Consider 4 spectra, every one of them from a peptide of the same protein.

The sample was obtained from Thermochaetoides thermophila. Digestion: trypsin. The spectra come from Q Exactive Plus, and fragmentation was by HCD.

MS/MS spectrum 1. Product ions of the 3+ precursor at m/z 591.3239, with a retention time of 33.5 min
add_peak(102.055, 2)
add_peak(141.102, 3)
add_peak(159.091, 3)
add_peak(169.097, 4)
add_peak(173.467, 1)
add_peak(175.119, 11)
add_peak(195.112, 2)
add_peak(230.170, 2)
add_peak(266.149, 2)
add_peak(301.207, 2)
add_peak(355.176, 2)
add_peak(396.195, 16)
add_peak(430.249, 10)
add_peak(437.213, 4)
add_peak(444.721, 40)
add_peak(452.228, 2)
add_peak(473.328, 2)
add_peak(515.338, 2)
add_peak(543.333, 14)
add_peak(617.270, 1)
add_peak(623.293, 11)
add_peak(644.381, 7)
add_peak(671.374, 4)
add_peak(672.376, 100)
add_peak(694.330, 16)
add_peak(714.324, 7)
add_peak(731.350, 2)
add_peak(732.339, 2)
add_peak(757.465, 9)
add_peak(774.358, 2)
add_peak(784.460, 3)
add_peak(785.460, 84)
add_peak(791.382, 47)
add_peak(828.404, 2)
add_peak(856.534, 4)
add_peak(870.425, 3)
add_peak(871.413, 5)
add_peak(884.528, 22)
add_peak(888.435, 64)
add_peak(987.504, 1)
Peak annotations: 175.12 = y1 +R, 437.21 = y3 +FD, 623.29 = y4 +W, 694.33 = y5 +A, 791.38 = y6 +P, 396.20 = y6++, 888.44 = y7 +P, 444.72 = y7++, 987.50 = y8 +V, 301.21 = b1 +(+229.16)-A, 430.25 = b2 +E, 543.33 = b3 +L, 672.38 = b4 +E, 785.46 = b5 +L, 884.53 = b6 +V, 774.36 = y6-NH3, 870.43 = y7-H2O, 871.41 = y7-NH3, 515.34 = a3, 644.38 = a4, 757.47 = a5, 856.53 = a6, 141.10 = int(PA-CO), 169.10 = int(PA), 195.11 = int(PP), 266.15 = int(PPA), 355.18 = int(PAW), 452.23 = int(PPAW), 617.27 = int(PAWFD), 714.32 = int(PPAWFD), 102.06 = imm(E), 159.09 = imm(W), 230.17 = intact tag
Candidates:
1) (+229.16)-AELELVPPAWFDR - 0.99

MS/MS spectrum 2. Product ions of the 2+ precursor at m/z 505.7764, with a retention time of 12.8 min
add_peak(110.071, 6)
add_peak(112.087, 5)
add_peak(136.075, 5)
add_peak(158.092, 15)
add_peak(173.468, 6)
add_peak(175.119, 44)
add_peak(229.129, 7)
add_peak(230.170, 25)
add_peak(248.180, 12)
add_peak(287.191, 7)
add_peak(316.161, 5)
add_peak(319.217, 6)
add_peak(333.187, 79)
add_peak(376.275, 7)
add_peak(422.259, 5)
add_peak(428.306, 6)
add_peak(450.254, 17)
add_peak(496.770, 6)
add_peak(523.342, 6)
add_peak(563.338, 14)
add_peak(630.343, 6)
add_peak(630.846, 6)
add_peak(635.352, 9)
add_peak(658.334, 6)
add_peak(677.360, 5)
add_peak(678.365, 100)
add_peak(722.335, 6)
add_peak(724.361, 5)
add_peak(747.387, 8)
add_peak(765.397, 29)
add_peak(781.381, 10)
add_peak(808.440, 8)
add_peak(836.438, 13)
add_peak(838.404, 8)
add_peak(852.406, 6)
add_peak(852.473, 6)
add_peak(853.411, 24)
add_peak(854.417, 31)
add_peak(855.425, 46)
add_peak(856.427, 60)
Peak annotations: 175.12 = y1 +R, 333.19 = y3 +SA, 724.36 = y6 +YLD, 287.19 = b1 +(+229.16)-G, 450.25 = b2 +Y, 563.34 = b3 +L, 678.37 = b4 +D, 765.40 = b5 +S, 836.44 = b6 +A, 158.09 = y1-NH3, 229.13 = y2-NH3, 316.16 = y3-NH3, 747.39 = b5-H2O, 422.26 = a2, 808.44 = a6, 496.77 = prec-H2O++, 112.09 = imm(R-NH3), 136.08 = imm(Y), 230.17 = intact tag
Candidates:
1) (+229.16)-GYLDSAR - 0.99

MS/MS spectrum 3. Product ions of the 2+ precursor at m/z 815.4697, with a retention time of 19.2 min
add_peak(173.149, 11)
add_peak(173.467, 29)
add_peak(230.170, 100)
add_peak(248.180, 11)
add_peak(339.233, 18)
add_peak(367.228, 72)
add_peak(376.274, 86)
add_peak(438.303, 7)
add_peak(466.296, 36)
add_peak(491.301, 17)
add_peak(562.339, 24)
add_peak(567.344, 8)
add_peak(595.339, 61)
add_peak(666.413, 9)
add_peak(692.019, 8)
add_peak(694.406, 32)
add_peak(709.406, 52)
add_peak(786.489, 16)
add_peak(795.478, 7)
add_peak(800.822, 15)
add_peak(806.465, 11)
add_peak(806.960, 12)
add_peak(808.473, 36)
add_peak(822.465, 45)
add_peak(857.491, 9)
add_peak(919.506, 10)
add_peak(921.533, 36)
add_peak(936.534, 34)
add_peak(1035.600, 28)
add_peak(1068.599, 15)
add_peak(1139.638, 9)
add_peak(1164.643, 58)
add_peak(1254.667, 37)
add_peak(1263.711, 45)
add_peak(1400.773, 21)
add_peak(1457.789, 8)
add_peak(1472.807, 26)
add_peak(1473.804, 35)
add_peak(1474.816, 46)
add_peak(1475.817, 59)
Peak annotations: 376.27 = y1 +K(+229.16), 491.30 = y2 +D, 562.34 = y3 +A, 709.41 = y4 +F, 808.47 = y5 +V, 936.53 = y6 +Q, 1035.60 = y7 +V, 1164.64 = y8 +E, 1263.71 = y9 +V, 367.23 = b1 +(+229.16)-H, 466.30 = b2 +V, 595.34 = b3 +E, 694.41 = b4 +V, 822.47 = b5 +Q, 921.53 = b6 +V, 1068.60 = b7 +F, 1139.64 = b8 +A, 1254.67 = b9 +D, 919.51 = y6-NH3, 339.23 = a1, 438.30 = a2, 567.34 = a3, 666.41 = a4, 806.47 = prec-H2O++, 806.96 = prec-NH3++, 230.17 = intact tag
Candidates:
1) (+229.16)-HVEVQVFADK(+229.16) - 0.99

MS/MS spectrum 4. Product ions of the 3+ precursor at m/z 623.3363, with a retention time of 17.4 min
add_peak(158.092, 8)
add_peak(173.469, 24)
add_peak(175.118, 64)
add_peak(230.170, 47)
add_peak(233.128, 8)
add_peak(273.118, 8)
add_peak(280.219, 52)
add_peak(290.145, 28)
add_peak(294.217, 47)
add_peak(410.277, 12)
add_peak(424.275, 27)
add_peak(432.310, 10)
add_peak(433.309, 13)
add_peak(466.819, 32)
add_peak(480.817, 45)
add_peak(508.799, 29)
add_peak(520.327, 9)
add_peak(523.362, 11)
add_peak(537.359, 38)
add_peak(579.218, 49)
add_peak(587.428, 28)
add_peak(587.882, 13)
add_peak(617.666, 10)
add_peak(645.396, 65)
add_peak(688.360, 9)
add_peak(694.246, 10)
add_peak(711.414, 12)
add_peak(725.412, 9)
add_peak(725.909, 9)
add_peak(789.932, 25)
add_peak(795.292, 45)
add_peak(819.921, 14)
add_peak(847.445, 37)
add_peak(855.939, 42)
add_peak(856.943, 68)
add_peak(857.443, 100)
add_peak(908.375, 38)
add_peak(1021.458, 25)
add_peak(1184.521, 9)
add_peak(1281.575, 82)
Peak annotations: 175.12 = y1 +R, 290.15 = y2 +D, 579.22 = y4 +C(+57.02)E, 694.25 = y5 +D, 795.29 = y6 +T, 908.38 = y7 +I, 1021.46 = y8 +L, 1184.52 = y9 +Y, 1281.58 = y10 +P, 587.43 = b1 +(+229.16)-K(+229.16), 294.22 = b1++, 424.28 = b3++ +PY, 480.82 = b4++ +L, 537.36 = b5++ +I, 587.88 = b6++ +T, 645.40 = b7++ +D, 725.41 = b8++ +C(+57.02), 789.93 = b9++ +E, 847.45 = b10++ +D, 158.09 = y1-NH3, 273.12 = y2-NH3, 617.67 = prec-NH3+++, 230.17 = intact tag, 725.91 = b8++ M+1
Candidates:
1) (+229.16)-K(+229.16)PYLITDC(+57.02)EDR - 0.99

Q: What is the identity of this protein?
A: Acetyl-CoA hydrolase (CTHT_0015140, G0S1X1, Chaetomium thermophilum).